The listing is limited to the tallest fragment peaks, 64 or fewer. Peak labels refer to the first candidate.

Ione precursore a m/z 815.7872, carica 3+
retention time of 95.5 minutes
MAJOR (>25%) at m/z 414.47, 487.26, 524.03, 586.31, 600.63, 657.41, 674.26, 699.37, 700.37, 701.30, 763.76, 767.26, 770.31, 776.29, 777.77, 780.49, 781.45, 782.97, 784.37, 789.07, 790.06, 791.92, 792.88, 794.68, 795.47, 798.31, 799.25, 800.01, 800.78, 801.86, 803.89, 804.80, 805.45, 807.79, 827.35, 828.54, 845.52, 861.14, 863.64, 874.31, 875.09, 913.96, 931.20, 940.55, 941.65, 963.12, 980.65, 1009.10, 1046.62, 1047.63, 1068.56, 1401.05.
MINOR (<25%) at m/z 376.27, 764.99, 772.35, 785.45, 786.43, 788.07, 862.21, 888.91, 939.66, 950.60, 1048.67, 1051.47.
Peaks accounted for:
  414.47 b5++
  487.26 y5+
  524.03 y10++
  586.31 y6+
  657.41 b4+
  699.37 y7+
  827.35 b5+
  874.31 b13++
  940.55 b6+
  1046.62 y10+
  1051.47 b7-NH3+
  1068.56 b7+
Ranked matches:
* [+229.1629]-AEVQK[+42.0106]LQMEAPHIIVGTPGR: very likely
Chemical formula: C105[13C]4H182N29[15N]O31S
Calculated monoisotopic mass: 2444.3413 Da
Explained intensity: 19%
Backbone bonds with an ion: 8 of 19
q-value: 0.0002
Protein: Eukaryotic initiation factor 4A-I (EIF4A1, P60842)
Residues: 142-161
Order not fixed by the main ion series: A1-Q4, M8-A10, P11-I13, G16-R20

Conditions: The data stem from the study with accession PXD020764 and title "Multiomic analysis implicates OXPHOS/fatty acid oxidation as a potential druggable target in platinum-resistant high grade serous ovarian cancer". The sample derives from Homo sapiens. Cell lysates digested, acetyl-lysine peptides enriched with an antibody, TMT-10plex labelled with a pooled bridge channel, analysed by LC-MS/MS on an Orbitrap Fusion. Sample details: material: cells; health: high grade serous ovarian cancer; extract: acetyl-lysine peptide enrichment (acetylome); multiplexed conditions: cell line pairs (platinum-sensitive and resistant), carboplatin 8 h, 24 h or vehicle, plus bridge channel. Proteolytic enzyme: trypsin. Precursors were fragmented using CID; instrument: Orbitrap Fusion. Fragments were measured at unit resolution, so match them within 0.5 m/z.